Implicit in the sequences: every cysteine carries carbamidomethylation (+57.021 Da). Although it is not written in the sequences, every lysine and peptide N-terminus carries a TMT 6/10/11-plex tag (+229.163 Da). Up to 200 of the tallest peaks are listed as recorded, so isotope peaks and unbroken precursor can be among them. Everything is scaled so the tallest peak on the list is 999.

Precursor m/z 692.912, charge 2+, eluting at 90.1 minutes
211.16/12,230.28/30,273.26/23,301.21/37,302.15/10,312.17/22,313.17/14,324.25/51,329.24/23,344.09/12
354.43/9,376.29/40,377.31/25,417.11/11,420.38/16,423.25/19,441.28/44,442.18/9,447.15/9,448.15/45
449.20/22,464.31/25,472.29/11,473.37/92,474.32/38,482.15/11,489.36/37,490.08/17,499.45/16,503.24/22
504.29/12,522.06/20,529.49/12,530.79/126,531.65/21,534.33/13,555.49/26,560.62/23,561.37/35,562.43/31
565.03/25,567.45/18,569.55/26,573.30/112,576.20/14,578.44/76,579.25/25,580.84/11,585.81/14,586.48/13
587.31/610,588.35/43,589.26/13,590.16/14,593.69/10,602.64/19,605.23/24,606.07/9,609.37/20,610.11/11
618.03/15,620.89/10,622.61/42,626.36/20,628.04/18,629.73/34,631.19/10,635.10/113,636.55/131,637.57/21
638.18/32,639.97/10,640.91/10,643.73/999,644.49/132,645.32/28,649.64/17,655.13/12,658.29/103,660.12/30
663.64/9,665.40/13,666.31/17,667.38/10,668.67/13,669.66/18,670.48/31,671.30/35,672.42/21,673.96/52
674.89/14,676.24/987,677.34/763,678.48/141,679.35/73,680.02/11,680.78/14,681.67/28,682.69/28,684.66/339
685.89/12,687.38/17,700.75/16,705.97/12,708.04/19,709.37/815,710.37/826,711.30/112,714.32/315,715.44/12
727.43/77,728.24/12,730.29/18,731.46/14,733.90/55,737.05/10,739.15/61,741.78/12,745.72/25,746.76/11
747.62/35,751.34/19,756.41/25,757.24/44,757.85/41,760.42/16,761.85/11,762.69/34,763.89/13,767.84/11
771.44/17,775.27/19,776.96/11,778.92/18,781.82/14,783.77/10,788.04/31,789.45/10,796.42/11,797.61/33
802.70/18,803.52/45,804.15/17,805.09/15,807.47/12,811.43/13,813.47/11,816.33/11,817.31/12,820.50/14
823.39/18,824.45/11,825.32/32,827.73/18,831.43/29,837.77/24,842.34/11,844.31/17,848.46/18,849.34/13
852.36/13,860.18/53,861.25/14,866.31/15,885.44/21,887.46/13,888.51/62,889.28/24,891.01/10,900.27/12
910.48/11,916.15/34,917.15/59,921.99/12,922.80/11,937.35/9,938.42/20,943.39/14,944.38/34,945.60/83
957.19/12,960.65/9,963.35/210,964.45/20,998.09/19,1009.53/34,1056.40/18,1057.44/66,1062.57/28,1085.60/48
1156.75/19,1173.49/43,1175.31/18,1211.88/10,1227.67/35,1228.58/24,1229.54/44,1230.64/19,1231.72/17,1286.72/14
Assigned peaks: 329.24 -> y_3, 709.37 -> y_7, 301.21 -> b_1, 448.15 -> b_2, 561.37 -> b_3, 676.24 -> b_4, 312.17 -> y_3-NH3, 658.29 -> b_4-H2O, 273.26 -> a_1
Sequence: AFIDPLGLPGR
Match confidence: fair, 75%

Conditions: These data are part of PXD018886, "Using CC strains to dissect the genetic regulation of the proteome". The biological source of the sample is Mus musculus. The proteins were cleaved with trypsin. Acquired on Orbitrap Fusion Lumos with CID. Fragments were measured at unit resolution, so match them within 0.5 m/z.